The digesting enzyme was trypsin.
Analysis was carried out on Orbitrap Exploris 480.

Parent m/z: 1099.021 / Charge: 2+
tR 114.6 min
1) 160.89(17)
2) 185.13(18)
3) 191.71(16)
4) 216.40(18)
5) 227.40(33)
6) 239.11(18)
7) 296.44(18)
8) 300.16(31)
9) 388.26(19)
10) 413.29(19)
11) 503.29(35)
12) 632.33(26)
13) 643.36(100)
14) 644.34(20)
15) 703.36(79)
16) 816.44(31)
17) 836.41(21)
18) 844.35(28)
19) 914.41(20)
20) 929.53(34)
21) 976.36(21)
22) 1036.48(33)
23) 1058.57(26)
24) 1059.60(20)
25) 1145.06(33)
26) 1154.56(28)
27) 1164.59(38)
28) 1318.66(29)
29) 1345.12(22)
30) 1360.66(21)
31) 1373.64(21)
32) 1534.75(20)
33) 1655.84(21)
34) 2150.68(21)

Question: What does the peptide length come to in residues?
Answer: Number of residues: 19.

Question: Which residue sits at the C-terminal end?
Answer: Residue: lysine (K).

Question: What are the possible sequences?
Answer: AIDENSSYMQEIIAEDIQK (confidence 0.99)

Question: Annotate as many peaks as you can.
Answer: 703.36 -> y6; 503.29 -> y4; 929.53 -> y8; 816.44 -> y7; 300.16 -> b3; 632.33 -> y5; 1058.57 -> y9; 388.26 -> y3; 185.13 -> b2

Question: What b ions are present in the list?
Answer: b2 and b3.

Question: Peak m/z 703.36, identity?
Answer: m/z 703.36 corresponds to y6, i.e. the last 6 residues (AEDIQK), charge 1+.

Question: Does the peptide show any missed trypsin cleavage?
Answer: The peptide contains none.

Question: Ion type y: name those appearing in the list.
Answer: y3, y4, y5, y6, y7, y8 and y9.